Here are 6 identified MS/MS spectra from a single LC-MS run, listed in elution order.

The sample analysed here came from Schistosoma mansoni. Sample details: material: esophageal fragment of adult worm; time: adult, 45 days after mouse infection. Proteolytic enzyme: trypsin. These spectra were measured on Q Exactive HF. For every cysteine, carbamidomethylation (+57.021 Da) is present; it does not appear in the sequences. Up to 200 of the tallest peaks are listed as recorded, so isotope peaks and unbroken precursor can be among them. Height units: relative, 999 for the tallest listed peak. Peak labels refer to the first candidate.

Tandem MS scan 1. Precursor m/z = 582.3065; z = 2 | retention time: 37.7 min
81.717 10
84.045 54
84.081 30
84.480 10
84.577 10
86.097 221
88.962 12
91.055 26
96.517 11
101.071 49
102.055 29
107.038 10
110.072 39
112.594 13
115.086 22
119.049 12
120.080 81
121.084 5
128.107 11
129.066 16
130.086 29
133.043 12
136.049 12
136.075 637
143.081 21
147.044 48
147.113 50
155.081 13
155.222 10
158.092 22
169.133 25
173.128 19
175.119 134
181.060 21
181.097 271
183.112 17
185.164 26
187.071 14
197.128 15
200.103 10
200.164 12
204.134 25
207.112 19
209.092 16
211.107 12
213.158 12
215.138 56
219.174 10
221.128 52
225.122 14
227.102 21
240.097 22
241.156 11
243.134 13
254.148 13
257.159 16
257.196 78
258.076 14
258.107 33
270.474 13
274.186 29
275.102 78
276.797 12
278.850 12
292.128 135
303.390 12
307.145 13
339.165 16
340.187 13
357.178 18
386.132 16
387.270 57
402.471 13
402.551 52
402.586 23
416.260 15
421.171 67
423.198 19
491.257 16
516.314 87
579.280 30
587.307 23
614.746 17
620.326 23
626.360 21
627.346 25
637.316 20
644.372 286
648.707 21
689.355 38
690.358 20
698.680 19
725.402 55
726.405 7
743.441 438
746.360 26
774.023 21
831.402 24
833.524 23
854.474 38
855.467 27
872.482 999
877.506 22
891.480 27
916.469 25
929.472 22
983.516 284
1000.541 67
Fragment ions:
mz,ion
175.12,y1
274.19,y2
387.27,y3
516.31,y4
644.37,y5
743.44,y6
872.48,y7
1000.54,y8
292.13,b2
421.17,b3
158.09,y1-NH3
257.16,y2-NH3
626.36,y5-H2O
627.35,y5-NH3
854.47,y7-H2O
983.52,y8-NH3
275.10,b2-NH3
185.16,internal IV-CO
213.16,internal IV
215.14,internal EI-CO
225.12,internal EI-H2O
240.10,internal QE-H2O
243.13,internal EI
258.11,internal QE
339.17,internal QEV-H2O
357.18,internal QEV
84.05,immonium E-H2O
86.10,immonium L/I
101.07,immonium Q
102.06,immonium E
136.08,immonium Y
Suggested sequence: YQEVQEIVR
Confidence in the match: 99%
Mods: none | Molecular formula: C51H82N14O17 | Mass error: +0.2 ppm | Cleavages seen: 8 of 8

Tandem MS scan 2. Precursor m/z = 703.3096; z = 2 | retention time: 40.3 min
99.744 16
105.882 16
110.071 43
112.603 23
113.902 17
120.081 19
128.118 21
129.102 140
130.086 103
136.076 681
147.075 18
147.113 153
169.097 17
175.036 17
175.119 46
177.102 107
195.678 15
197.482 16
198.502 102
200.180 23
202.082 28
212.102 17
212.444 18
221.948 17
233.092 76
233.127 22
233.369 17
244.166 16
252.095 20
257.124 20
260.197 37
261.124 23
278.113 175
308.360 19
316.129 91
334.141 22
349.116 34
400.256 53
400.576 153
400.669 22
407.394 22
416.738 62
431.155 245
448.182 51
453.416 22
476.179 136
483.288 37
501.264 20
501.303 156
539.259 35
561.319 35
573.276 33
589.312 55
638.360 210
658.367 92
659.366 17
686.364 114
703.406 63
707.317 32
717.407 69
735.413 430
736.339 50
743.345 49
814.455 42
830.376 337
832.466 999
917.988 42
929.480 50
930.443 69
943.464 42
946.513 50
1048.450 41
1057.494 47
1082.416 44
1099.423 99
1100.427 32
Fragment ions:
mz,ion
175.12,y1
539.26,y4
743.35,y6
830.38,y7
943.46,y8
1057.49,y9
202.08,b3
349.12,b4
120.08,immonium F
136.08,immonium Y
Suggested sequence: SGGM(ox)NLSGFSNYR
Confidence in the match: 99%
Mods: oxidation on M4 | Molecular formula: C58H88N18O21S | Mass error: -3.2 ppm | Cleavages seen: 7 of 12

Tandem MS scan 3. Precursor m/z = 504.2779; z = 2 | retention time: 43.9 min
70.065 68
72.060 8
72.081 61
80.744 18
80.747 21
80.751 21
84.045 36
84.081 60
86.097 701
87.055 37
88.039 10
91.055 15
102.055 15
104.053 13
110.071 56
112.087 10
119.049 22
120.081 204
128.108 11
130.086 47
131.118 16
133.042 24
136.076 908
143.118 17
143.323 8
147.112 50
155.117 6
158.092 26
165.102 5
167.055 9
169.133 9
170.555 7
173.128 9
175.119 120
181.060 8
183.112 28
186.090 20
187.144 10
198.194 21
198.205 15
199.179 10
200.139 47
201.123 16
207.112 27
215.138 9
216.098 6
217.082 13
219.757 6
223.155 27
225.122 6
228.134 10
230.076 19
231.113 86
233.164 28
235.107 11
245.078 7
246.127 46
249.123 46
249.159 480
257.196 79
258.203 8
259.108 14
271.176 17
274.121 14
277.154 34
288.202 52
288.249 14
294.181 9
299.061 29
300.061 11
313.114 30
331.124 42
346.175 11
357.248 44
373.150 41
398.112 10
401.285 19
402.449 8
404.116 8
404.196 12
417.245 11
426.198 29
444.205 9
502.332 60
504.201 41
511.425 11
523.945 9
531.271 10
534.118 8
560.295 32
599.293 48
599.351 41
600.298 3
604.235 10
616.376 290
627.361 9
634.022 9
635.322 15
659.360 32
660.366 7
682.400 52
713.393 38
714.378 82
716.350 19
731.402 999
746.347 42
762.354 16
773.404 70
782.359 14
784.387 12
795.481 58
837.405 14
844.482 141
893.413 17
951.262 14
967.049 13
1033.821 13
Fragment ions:
mz,ion
175.12,y1
288.20,y2
401.29,y3
502.33,y4
616.38,y5
731.40,y6
844.48,y7
277.15,b2
158.09,y1-NH3
271.18,y2-NH3
599.35,y5-NH3
713.39,y6-H2O
714.38,y6-NH3
249.16,a2
187.14,internal TL-CO
215.14,internal TL
216.10,internal NT
230.08,internal DN
313.11,internal DNT-H2O
331.12,internal DNT
444.21,internal IDNT
86.10,immonium L/I
87.06,immonium N
88.04,immonium D
112.09,immonium R-NH3
136.08,immonium Y
Suggested sequence: YIDNTLLR
Confidence in the match: 99%
Mods: none | Molecular formula: C45H74N12O14 | Mass error: -3.5 ppm | Cleavages seen: 7 of 7

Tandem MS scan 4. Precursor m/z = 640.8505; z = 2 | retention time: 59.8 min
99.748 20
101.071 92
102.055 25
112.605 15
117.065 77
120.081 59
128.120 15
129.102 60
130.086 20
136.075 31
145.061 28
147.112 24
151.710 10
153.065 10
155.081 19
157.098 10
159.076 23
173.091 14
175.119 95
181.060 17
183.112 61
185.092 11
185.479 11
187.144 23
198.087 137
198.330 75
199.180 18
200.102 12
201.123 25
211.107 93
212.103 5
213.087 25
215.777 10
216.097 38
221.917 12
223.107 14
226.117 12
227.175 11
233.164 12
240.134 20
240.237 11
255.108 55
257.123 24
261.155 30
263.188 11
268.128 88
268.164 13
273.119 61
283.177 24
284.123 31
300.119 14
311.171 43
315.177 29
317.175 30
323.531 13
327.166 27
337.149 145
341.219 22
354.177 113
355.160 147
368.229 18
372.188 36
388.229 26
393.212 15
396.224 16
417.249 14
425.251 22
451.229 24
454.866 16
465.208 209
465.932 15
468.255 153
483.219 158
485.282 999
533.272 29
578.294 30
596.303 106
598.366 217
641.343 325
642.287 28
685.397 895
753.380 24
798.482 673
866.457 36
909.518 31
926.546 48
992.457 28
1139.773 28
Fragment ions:
mz,ion
175.12,y1
388.23,y4
485.28,y5
598.37,y6
685.40,y7
798.48,y8
926.55,y9
211.11,b2
268.13,b3
355.16,b4
483.22,b5
596.30,b6
468.26,y5-NH3
909.52,y9-NH3
337.15,b4-H2O
465.21,b5-H2O
578.29,b6-H2O
183.11,a2
240.13,a3
327.17,a4
117.07,internal GS-CO
129.10,internal VG-CO
145.06,internal GS
155.08,internal PG
157.10,internal VG
198.09,internal SQ-H2O
201.12,internal LS
212.10,internal PGG
216.10,internal SQ
255.11,internal GSQ-H2O
268.16,internal IPG
273.12,internal GSQ
311.17,internal PGGV
372.19,internal VGSQ
101.07,immonium Q
Suggested sequence: (pyro)-QVGSQLSIPGGVR
Confidence in the match: 99%
Mods: cyclisation to pyroglutamate on the N-terminus | Molecular formula: C55H93N17O18 | Mass error: -1.6 ppm | Cleavages seen: 9 of 12

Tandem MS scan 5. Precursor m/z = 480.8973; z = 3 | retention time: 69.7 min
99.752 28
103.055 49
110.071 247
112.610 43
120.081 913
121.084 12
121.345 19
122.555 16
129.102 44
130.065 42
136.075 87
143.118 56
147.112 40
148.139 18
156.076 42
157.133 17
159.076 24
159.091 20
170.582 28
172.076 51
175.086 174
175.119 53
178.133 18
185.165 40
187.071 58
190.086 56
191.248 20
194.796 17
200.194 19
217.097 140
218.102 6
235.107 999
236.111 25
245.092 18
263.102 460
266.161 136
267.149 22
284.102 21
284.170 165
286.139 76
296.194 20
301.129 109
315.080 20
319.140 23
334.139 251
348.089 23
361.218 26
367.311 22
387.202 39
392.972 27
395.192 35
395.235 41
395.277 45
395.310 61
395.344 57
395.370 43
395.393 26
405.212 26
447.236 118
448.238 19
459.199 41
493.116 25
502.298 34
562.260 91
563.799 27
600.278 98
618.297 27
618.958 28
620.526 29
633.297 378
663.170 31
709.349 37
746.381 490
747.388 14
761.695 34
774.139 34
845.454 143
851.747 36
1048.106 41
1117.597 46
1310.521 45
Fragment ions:
mz,ion
147.11,y1
284.17,y2
447.24,y3
562.26,y4
633.30,y5
746.38,y6
845.45,y7
263.10,b2
129.10,y1-H2O
266.16,y2-H2O
245.09,b2-H2O
235.11,a2
159.08,internal DA-CO
187.07,internal DA
286.14,internal DAV
301.13,internal YH
334.14,internal FDA
110.07,immonium H
120.08,immonium F
136.08,immonium Y
121.08,immonium F 13C
236.11,a2 13C
448.24,y3 13C
747.39,y6 13C
Suggested sequence: DFFDAVIADYHK
Confidence in the match: 99%
Mods: none | Molecular formula: C68H93N15O20 | Mass error: -1.4 ppm | Cleavages seen: 8 of 11

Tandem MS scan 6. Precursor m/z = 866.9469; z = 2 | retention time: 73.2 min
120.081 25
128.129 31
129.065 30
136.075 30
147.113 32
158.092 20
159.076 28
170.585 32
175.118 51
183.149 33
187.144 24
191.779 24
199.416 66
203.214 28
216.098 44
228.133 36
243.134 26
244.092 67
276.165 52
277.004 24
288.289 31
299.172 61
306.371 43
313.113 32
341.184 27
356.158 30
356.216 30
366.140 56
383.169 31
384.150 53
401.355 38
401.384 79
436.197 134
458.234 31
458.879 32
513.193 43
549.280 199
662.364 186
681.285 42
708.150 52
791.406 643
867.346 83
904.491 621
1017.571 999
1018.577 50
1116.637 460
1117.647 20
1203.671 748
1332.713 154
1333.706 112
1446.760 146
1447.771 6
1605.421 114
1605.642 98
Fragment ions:
mz,ion
175.12,y1
276.17,y2
436.20,y3
549.28,y4
662.36,y5
791.41,y6
904.49,y7
1017.57,y8
1116.64,y9
1203.67,y10
1332.71,y11
1446.76,y12
129.07,b2
383.17,b5-H2O
384.15,b5-NH3
513.19,b6-NH3
158.09,a3
159.08,internal GT
216.10,internal TN
243.13,internal IE
244.09,internal NE
356.22,internal LIE
1018.58,y8 13C
1117.65,y9 13C
1333.71,y11 13C
1447.77,y12 13C
Suggested sequence: GAGTNESVLIEILCTR
Confidence in the match: 99%
Mods: only the fixed ones | Molecular formula: C72H125N21O26S | Mass error: -1.9 ppm | Cleavages seen: 13 of 15